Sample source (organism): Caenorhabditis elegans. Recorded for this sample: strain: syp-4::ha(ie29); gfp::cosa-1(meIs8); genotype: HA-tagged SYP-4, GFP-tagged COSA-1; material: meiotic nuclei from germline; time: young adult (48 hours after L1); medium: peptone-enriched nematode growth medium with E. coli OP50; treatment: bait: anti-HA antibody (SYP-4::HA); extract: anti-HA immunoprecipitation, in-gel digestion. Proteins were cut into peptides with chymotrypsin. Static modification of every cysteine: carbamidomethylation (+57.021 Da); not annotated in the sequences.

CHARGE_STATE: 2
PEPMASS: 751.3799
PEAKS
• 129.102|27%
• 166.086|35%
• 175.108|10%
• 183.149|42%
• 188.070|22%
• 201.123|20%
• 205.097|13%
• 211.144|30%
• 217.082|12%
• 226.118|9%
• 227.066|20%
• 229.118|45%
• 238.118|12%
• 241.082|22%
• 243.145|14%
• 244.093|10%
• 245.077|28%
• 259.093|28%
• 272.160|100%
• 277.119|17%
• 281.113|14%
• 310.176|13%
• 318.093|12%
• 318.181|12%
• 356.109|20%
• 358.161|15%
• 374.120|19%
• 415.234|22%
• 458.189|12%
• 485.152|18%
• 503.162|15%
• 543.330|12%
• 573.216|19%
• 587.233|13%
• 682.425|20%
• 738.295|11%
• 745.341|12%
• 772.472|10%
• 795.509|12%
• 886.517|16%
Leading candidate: EDEELNKTKPIW (0.99)
Modifications: none; Elemental formula: C67H104N16O23; Mass error: -0.5 ppm; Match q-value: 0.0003; Protein: Heat shock protein 90 (hsp-90, Q18688); Neutral mass: 1500.745 Da; Order not shown by the fragments: E1-D2, K7-T8
Assignments:
205.10: y1
217.08: a2
227.07: b2-H2O
245.08: b2
318.18: y2
356.11: b3-H2O
374.12: b3
415.23: y3
485.15: b4-H2O
503.16: b4
543.33: y4
772.47: y6
886.52: y7